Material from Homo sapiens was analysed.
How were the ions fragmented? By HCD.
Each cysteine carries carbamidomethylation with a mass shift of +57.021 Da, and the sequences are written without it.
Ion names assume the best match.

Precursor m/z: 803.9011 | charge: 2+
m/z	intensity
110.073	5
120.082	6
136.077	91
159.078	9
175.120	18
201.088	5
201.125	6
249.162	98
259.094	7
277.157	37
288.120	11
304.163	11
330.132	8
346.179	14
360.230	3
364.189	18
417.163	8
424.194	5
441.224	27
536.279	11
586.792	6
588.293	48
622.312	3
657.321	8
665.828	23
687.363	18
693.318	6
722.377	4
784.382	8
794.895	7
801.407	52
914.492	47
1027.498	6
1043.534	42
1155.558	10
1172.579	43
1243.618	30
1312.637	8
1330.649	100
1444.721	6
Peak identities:
- y1 +R, 175.12
- y2 +E, 304.16
- y3 +H, 441.22
- y4 +F, 588.29
- y5 +V, 687.36
- y6 +N, 801.41
- y7 +L, 914.49
- y8 +E, 1043.53
- y9 +E, 1172.58
- y9++, 586.79
- y10 +A, 1243.62
- y10++, 622.31
- y11 +S, 1330.65
- y11++, 665.83
- y12++ +L, 722.38
- b2 +YL, 277.16
- b3 +S, 364.19
- b6 +AEE, 693.32
- y3-NH3, 424.19
- y6-NH3, 784.38
- y9-NH3, 1155.56
- y11-H2O, 1312.64
- y11-NH3++, 657.32
- b3-H2O, 346.18
- a2, 249.16
- precursor-H2O++, 794.90
- SA internal, 159.08
- AE internal, 201.09
- LS internal, 201.13
- EE internal, 259.09
- SAE internal, 288.12
- AEE internal, 330.13
- SAEE internal, 417.16
- imm. H, 110.07
- imm. F, 120.08
- imm. Y, 136.08
Assignment: YLSAEELNVFHER, secure
Modified residues: none | Formula: C72H107N19O23 | Mass error: +5.6 ppm | Bond coverage: 12 of 12 | Protein match: Guanine deaminase (GDA, Q9Y2T3) | Precursor neutral mass: 1605.788 Da | Residues whose order the peaks leave open: none